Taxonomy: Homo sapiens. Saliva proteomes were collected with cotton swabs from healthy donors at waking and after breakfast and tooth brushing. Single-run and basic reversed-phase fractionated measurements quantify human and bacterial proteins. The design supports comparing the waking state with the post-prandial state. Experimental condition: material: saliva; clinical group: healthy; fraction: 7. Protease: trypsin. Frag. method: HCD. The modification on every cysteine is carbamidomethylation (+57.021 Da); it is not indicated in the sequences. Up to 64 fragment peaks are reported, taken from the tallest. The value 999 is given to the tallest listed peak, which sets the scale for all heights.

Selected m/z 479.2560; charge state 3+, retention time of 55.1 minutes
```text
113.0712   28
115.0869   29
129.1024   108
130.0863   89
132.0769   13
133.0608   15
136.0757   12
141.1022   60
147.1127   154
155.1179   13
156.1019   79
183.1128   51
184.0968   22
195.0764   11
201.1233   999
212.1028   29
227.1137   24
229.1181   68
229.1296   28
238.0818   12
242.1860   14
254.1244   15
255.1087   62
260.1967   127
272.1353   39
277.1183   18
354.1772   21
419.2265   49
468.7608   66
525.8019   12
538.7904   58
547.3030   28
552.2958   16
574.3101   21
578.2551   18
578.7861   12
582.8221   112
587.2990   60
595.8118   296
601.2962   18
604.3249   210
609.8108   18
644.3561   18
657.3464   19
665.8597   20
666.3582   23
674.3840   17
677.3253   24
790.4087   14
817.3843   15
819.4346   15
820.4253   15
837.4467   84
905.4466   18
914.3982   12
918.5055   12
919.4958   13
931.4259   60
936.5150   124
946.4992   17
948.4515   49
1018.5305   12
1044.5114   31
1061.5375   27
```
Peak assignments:
y1 +K 147.11
y2 +L 260.20
y5 +REE 674.38
y6 +Y 837.45
y6^2 419.23
y7 +V 936.52
y7^2 468.76
y8^2 +R[Deamidated] 547.30
y9^2 +N 604.32
b2 +DI 229.12
y1-H2O 129.10
y1-NH3 130.09
y2-H2O 242.19
y6-H2O 819.43
y6-NH3 820.43
y7-H2O 918.51
y7-NH3 919.50
y8-NH3^2 538.79
y9-NH3^2 595.81
a2 201.12
int NR[Deamidated] 272.14
int YREE 578.26
immonium Y 136.08
Matches:
* DINR[Deamidated]VYREELK | 0.85
* DIN[Deamidated]RVYREELK | 0.10
Modifications: citrullination on R4; Elemental formula: C62H102N18O21; Monoisotopic mass: 1434.7467 Da; Mass error: -0.4 ppm; Explained intensity: 69%; Cleavages seen: 7 of 10; Protein match: Annexin A1 (ANXA1, P04083); Location: 151-161; Measured neutral mass: 1434.746 Da